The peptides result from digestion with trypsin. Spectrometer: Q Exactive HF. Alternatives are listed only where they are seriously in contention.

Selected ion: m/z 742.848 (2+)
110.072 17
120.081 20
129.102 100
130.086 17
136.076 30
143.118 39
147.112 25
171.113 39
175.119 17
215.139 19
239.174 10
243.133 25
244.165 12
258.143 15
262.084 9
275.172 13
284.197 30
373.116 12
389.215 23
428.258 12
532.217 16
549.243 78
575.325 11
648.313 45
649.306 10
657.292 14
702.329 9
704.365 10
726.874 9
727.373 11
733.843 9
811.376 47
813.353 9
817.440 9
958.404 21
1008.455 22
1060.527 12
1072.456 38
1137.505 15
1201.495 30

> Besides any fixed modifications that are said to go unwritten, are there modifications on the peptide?
Yes. Modification entry: oxidation on M6 and carbamidomethylation on C9.

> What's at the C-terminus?
The residue is lysine (K).

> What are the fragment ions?
129.102 -> y1-H2O, 130.086 -> y1-NH3, 136.076 -> Imm-Y, 143.118 -> a2, 147.112 -> y1, 171.113 -> b2, 215.139 -> LE-CO internal, 243.133 -> LE internal, 258.143 -> y2-NH3, 262.084 -> NM(ox) internal, 275.172 -> y2, 284.197 -> b3, 389.215 -> y3, 532.217 -> y4-NH3, 549.243 -> y4, 648.313 -> y5, 657.292 -> b6-NH3, 733.843 -> precursor-H2O++, 811.376 -> y6, 958.404 -> y7, 1008.455 -> y8-CH4SO, 1072.456 -> y8, 1137.505 -> y9-CH4SO, 1201.495 -> y9

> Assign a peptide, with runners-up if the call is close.
GLLENM(ox)YVC(cam)NQK
ID confidence: confident, 99%
Lower-ranked matches: none found